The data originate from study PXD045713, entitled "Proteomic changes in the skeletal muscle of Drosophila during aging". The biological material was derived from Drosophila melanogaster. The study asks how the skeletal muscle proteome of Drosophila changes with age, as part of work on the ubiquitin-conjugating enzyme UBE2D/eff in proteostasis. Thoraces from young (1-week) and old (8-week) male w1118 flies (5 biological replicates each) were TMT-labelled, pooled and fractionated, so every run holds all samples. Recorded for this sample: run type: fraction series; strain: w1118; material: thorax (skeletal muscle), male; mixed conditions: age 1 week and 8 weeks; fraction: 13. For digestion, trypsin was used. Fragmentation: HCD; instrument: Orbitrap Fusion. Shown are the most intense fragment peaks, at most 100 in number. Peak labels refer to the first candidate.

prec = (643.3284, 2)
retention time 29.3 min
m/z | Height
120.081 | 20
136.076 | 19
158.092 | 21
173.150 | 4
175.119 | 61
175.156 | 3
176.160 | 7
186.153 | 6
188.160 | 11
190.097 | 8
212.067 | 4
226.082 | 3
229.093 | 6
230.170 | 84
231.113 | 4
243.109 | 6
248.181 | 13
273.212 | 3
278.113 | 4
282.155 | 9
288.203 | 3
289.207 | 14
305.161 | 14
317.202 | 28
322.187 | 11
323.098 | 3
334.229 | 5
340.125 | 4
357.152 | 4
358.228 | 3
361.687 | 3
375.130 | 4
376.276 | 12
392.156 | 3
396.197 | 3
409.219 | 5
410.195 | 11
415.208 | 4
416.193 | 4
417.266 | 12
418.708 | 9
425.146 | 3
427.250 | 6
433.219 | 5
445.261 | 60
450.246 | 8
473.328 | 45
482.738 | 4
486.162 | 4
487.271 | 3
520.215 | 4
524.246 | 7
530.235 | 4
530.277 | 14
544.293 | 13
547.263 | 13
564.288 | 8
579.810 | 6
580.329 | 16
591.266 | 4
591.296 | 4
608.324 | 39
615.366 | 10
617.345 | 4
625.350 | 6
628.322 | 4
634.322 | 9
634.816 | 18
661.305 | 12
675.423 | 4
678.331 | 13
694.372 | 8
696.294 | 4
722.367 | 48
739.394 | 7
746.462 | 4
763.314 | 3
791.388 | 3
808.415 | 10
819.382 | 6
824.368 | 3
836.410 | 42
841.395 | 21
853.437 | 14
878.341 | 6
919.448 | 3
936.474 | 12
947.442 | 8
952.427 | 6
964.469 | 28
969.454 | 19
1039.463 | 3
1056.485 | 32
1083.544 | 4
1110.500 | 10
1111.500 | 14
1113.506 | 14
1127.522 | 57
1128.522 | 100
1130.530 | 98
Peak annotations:
120.081 Imm-F
136.076 Imm-Y
158.092 y1-NH3
175.119 y1
229.093 internal-NN
230.170 whole tag
243.109 internal-NQ
278.113 internal-YN
289.207 a1
305.161 y2-NH3
317.202 b1
322.187 y2
357.152 internal-NNQ
392.156 internal-YNN
417.266 a2
427.250 b2-H2O
433.219 y3-NH3
445.261 b2
450.246 y3
520.215 internal-QYNN
547.263 y4-NH3
564.288 y4
580.329 a3
591.296 b3-NH3
608.324 b3
634.322 prec-H2O^2
634.816 prec-NH3^2
661.305 y5-NH3
678.331 y5
694.372 a4
722.367 b4
808.415 a5
819.382 b5-NH3
824.368 y6-NH3
836.410 b5
841.395 y6
936.474 a6
947.442 b6-NH3
952.427 y7-NH3
964.469 b6
969.454 y7
Candidate: [+229.1629]-SQYNNQFR
Chance of being right: 99%
PTMs: a TMT 6/10/11-plex tag on the N-terminus
Molecular formula: C53[13C]4H85N16[15N]O17
Theoretical neutral mass: 1284.6414 Da
Precursor mass error: +0.7 ppm
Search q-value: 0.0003
Taxon: Drosophila melanogaster
Order not shown by the fragments: none